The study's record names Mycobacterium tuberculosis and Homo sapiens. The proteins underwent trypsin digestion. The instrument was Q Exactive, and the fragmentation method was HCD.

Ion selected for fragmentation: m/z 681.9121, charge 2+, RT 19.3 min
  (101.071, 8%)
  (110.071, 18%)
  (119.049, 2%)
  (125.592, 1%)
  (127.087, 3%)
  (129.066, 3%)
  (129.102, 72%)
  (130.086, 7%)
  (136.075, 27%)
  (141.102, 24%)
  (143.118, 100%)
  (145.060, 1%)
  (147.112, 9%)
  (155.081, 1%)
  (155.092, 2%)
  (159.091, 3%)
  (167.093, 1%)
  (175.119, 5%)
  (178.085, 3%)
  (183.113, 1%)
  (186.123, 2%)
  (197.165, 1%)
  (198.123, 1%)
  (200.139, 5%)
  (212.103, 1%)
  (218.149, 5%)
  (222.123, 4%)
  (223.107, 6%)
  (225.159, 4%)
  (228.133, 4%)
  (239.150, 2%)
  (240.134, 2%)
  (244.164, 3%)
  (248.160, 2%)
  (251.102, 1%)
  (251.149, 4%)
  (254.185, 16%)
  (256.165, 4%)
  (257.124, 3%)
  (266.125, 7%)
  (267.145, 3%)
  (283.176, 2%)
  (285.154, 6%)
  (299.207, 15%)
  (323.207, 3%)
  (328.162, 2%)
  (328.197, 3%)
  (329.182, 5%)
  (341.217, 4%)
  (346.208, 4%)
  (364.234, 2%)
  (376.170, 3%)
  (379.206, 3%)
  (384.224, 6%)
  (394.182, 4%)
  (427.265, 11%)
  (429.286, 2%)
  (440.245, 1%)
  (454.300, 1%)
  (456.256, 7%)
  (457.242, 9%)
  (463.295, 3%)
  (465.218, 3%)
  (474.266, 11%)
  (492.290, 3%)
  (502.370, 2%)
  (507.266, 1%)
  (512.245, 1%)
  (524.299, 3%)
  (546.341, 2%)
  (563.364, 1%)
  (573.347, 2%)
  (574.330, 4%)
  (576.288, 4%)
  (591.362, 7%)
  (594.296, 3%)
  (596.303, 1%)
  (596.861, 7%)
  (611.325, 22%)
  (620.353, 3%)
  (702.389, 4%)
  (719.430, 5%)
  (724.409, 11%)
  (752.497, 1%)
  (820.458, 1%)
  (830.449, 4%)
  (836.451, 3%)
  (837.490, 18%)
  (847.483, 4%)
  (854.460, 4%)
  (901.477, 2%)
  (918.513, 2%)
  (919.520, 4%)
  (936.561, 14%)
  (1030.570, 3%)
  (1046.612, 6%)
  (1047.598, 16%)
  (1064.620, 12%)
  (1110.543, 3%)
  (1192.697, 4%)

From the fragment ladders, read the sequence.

The neutral mass calculated from the precursor m/z 681.9121 and charge 2+ is 1361.810 Da.

y series, read from the C-terminus, beginning at water plus a proton (19.018):
y1 147.112: +128.094 = K
y2 218.149: +71.037 = A
y3 346.208: +128.059 = Q
y4 474.266: +128.058 = Q
y5 611.325: +137.059 = H
y6 724.409: +113.084 = L/I
y7 837.490: +113.081 = L/I
y8 936.561: +99.071 = V
y9 1064.620: +128.059 = Q
From the last y ion to the intact peptide (MH+): 298.20 = a stretch of undetermined residues

b series, N-terminal end first, starting from the mass of a proton (1.007):
b(n) 299.207: +298.200 = a stretch of undetermined residues
b(n) 427.265: +128.058 = Q
b(n) 752.497: +325.232 = a stretch of undetermined residues

From these steps alone: <gap 298.200>QVLLHQQAK. I and L are not distinguished.

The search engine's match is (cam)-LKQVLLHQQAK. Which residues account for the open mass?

298.200 Da is (cam)-LK, whose residues add up to 298.200.
Whole peptide: calculated 1361.814 Da, measured 1361.810.

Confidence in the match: 0.90
Explained peaks: 143.118 (a1+), 129.102 (y1-H2O+), 611.325 (y5+), 837.490 (y7+), 110.071 (imm H), 1047.598 (y9-NH3+), 299.207 (b2+), 936.561 (y8+), 1064.620 (y9+), 427.265 (b3+), 724.409 (y6+), 474.266 (y4+), 457.242 (y4-NH3+), 147.112 (y1+), 101.071 (imm Q), 456.256 (y4-H2O+), 596.861 (y10++), 130.086 (y1-NH3+), 266.125 (int HQ), 329.182 (y3-NH3+), 200.139 (y2-H2O+), 218.149 (y2+), 394.182 (int HQQ), 251.149 (int LH), 341.217 (int QVL), 346.208 (y3+), 228.133 (int QV), 328.197 (y3-H2O+), 524.299 (y9-NH3++), 257.124 (int QQ), 465.218 (int HQQA), 594.296 (y5-NH3+), 379.206 (int LHQ), 492.290 (int LLHQ), 573.347 (b9++), 328.162 (int QQA), 364.234 (int LLH), 507.266 (int LHQQ), 454.300 (int QVLL), 752.497 (b6+)